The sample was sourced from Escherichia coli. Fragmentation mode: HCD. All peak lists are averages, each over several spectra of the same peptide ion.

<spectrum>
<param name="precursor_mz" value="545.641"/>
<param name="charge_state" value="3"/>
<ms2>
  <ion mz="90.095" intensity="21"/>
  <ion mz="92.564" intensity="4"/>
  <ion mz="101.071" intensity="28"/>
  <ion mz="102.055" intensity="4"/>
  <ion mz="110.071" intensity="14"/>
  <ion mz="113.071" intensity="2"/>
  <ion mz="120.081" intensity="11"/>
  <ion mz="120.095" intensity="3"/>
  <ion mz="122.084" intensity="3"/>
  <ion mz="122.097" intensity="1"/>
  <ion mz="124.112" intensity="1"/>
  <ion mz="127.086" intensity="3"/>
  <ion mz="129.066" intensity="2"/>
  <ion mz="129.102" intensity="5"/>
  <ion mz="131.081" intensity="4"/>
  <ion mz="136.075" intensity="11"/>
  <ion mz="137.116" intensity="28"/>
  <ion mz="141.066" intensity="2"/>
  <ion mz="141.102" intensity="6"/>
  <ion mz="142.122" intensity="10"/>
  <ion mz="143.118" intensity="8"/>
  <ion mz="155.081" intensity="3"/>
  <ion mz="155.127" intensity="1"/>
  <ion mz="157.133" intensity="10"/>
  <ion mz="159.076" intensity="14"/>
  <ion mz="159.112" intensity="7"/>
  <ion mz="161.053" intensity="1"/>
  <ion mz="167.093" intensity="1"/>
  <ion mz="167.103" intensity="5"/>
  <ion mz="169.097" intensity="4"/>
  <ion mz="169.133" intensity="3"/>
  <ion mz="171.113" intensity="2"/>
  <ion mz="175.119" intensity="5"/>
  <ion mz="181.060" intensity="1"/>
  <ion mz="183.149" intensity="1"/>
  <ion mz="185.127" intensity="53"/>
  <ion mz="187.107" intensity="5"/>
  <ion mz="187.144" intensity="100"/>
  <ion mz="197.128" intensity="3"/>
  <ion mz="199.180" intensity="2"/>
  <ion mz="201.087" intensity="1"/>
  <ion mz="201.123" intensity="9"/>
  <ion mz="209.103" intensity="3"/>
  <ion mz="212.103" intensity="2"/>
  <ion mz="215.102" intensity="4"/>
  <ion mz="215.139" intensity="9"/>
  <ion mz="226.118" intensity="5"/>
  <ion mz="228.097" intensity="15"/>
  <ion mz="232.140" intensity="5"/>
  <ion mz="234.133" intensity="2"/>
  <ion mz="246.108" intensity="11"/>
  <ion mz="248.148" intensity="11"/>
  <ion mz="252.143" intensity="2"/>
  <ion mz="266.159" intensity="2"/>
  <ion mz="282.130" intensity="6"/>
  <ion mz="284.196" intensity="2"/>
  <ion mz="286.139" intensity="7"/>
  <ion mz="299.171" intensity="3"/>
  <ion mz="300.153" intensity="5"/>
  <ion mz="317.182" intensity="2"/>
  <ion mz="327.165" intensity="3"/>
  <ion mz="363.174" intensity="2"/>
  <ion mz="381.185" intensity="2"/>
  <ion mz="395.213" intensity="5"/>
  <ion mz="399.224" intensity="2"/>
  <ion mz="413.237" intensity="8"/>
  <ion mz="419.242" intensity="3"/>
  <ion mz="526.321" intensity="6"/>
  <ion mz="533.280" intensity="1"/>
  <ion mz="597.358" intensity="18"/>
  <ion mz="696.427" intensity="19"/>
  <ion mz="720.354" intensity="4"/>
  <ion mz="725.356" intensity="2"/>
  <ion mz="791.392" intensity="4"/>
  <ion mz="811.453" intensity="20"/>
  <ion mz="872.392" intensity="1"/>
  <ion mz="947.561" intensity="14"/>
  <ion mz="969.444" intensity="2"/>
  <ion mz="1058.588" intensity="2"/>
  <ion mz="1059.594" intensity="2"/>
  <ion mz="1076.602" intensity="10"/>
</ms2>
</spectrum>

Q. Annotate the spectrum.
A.
m/z 185.127: y1
m/z 300.153: y2
m/z 413.237: y3
m/z 526.321: y4
m/z 597.358: y5
m/z 696.427: y6
m/z 811.453: y7
m/z 947.561: y8
m/z 1076.602: y9
m/z 215.139: b2
m/z 1058.588: y9-18
m/z 197.128: b2-18
m/z 187.144: a2
m/z 131.081: internal TG-28
m/z 141.066: internal TG-18
m/z 143.118: internal VA-28
m/z 159.076: internal TG
m/z 159.112: internal SV-28
m/z 169.097: internal SV-18
m/z 171.113: internal VA
m/z 187.107: internal SV
m/z 215.102: internal DV
m/z 228.097: internal TGS-18
m/z 246.108: internal TGS
m/z 248.148: internal EK[Label:13C(6)15N(2)]-18
m/z 252.143: internal K[Label:13C(6)15N(2)]D
m/z 266.159: internal EK[Label:13C(6)15N(2)]
m/z 284.196: internal VAI
m/z 286.139: internal DVA
m/z 363.174: internal EK[Label:13C(6)15N(2)]D-18
m/z 381.185: internal EK[Label:13C(6)15N(2)]D
m/z 399.224: internal DVAI
m/z 102.055: immonium E
m/z 1059.594: y9-18 13C

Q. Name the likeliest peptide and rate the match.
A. TITGSVEK[Label:13C(6)15N(2)]DVAIIDR[Label:13C(6)15N(4)]
Match confidence: high
Close rivals: n/a

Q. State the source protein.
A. Isoaspartyl dipeptidase (iadA, P39377), residues 143 to 157.

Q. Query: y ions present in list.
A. y1, y2, y3, y4, y5, y6, y7, y8 and y9.